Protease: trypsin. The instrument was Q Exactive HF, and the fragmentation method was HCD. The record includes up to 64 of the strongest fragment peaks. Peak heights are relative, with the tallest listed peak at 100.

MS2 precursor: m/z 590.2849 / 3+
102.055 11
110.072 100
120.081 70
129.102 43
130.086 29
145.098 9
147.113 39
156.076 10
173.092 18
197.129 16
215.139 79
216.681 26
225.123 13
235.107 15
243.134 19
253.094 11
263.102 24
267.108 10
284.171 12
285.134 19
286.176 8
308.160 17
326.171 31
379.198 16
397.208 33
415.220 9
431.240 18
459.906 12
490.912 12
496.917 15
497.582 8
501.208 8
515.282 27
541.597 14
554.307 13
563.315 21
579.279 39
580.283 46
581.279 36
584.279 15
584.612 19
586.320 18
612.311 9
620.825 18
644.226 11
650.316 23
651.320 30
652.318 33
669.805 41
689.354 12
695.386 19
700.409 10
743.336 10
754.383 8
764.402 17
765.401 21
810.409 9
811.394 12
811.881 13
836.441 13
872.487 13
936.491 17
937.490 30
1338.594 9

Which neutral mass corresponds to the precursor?
1767.833 Da [(m/z − 1.00728) × 3].

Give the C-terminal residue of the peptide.
Lysine, K.

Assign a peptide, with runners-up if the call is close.
- FDEHDGPVRGIDFHK (confidence 0.99)

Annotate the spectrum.
102.055 is immonium E, 110.072 is immonium H, 120.081 is immonium F, 129.102 is y1-H2O, 130.086 is y1-NH3, 147.113 is y1, 235.107 is a2, 263.102 is b2, 284.171 is y2, 431.240 is y3, 459.906 is y12+++, 554.307 is y10-H2O++, 563.315 is y10++, 584.279 is precursor-H2O+++, 584.612 is precursor-NH3+++, 612.311 is y11-NH3++, 620.825 is y11++, 644.226 is b5, 669.805 is b12++, 689.354 is y12++, 743.336 is b13++, 811.394 is y14++, 811.881 is b14++, 872.487 is y7, 1338.594 is b12